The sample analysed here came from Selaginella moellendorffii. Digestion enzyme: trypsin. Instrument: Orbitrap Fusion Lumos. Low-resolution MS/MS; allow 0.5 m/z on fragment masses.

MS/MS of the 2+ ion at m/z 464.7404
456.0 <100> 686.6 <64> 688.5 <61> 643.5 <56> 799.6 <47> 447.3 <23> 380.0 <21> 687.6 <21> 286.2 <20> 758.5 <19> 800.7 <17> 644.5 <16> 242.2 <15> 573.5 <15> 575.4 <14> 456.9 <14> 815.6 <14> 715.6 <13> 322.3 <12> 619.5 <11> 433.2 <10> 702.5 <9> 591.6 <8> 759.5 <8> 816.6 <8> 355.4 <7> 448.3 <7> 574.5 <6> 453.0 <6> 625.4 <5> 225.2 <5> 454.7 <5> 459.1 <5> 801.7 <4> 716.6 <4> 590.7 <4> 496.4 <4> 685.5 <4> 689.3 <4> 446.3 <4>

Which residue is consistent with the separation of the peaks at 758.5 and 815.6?
A residue mass of 57.0, that of glycine (G), matches the observed gap of 57.1.

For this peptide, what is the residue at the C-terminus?
The residue is arginine (R).

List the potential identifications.
LGDPIEER [confident]

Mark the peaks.
286.2 = b_3 | 322.3 = y_5²⁺ | 380.0 = y_6²⁺ | 433.2 = y_3 | 456.0 = p-H2O²⁺ | 496.4 = b_5 | 643.5 = y_5 | 644.5 = y_5 13C | 758.5 = y_6 | 759.5 = y_6 13C | 815.6 = y_7 | 816.6 = y_7 13C

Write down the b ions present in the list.
b3 and b5.

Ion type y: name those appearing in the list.
y3, y5, y6 and y7.

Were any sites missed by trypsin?
None.

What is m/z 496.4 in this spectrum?
You are looking at b_5 at m/z 496.4, which corresponds to the first 5 residues (LGDPI), charge 1+.